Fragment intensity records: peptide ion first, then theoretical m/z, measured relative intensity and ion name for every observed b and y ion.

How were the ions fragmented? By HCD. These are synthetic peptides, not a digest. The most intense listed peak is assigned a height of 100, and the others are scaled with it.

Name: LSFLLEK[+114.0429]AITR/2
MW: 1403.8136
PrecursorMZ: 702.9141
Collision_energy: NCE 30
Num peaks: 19
175.119 16 y1
201.123 12 b2
276.167 23 y2
348.192 41 b3
389.251 14 y3
460.288 27 y4
461.276 38 b4
472.780 10 y7++
529.322 14 y8++
602.856 22 y9++
646.372 19 y10++
703.403 67 b6
831.468 79 y6
944.552 100 y7
945.540 38 b7
1016.578 7 b8
1057.636 36 y8
1204.705 8 y9
1291.737 6 y10

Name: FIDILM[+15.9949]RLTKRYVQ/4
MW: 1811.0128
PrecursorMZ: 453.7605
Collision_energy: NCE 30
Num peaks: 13
147.076 60 y1
246.145 6 y2
261.160 40 b2
376.187 9 b3
441.924 17 y10+++
517.961 100 y12+++
532.322 9 y8++
565.309 9 y4
605.840 26 y9++
662.382 66 y10++
693.404 9 y5
776.437 40 y12++
794.452 9 y6

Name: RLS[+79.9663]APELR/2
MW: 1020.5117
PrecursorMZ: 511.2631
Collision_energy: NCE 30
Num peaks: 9
175.119 29 y1
270.192 17 b2
288.203 100 y2
508.228 4 b4
514.298 15 y4
585.336 32 y5
734.323 32 b6
752.334 6 y6
847.407 5 b7

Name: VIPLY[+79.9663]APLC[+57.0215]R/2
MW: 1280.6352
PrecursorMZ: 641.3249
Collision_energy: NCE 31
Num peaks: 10
175.119 2 y1
213.160 3 b2
335.150 1 y2
486.722 5 y7++
535.249 100 y8++
545.286 8 y4
616.324 6 y5
859.353 18 y6
972.437 7 y7
1069.490 17 y8

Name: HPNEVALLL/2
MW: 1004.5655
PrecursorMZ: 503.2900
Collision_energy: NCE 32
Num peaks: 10
132.102 58 y1
235.119 30 b2
245.186 32 y2
289.140 5 b5++
324.659 8 b6++
478.204 10 b4
577.273 15 b5
648.310 82 b6
761.394 100 b7
874.478 18 b8

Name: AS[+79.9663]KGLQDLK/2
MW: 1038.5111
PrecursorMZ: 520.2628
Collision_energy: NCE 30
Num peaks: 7
147.113 27 y1
260.197 100 y2
375.224 7 y3
401.245 7 y7++
503.282 7 y4
616.366 7 y5
673.388 79 y6

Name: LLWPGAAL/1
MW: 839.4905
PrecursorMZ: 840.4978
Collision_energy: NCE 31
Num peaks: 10
203.139 2 y2
227.175 4 b2
274.176 2 y3
331.198 2 y4
413.255 3 b3
428.250 100 y5
510.307 2 b4
614.330 19 y6
638.366 3 b6
709.403 1 b7

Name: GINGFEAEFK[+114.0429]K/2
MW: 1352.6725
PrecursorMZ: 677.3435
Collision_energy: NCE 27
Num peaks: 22
147.113 17 y1
171.113 27 b2
285.156 18 b3
342.177 16 b4
389.251 21 y2
489.246 6 b5
506.759 6 y7++
535.269 12 y8++
536.319 31 y3
592.291 63 y9++
618.288 4 b6
648.833 9 y10++
665.362 33 y4
689.325 3 b7
736.399 73 y5
818.368 3 b8
865.441 100 y6
965.436 3 b9
1012.510 38 y7
1069.531 67 y8
1183.574 43 y9
1207.574 7 b10

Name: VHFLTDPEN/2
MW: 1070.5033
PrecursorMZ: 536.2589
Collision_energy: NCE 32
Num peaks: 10
133.061 100 y1
237.135 55 b2
262.103 4 y2
359.156 22 y3
384.203 73 b3
497.287 21 b4
598.335 11 b5
713.362 82 b6
810.414 8 b7
939.457 20 b8

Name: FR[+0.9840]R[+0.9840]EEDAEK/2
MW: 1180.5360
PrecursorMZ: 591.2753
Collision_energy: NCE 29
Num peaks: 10
147.113 19 y1
276.155 8 y2
305.161 40 b2
347.193 24 y3
439.199 10 y7++
462.219 16 y4
517.741 7 y8++
591.262 54 y5
720.305 100 y6
877.390 56 y7

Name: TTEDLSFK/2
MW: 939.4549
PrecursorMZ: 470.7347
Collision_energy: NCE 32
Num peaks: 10
147.113 26 y1
203.103 55 b2
294.181 43 y2
381.213 49 y3
420.211 5 y7++
447.172 2 b4
494.297 40 y4
609.324 52 y5
738.367 100 y6
839.415 36 y7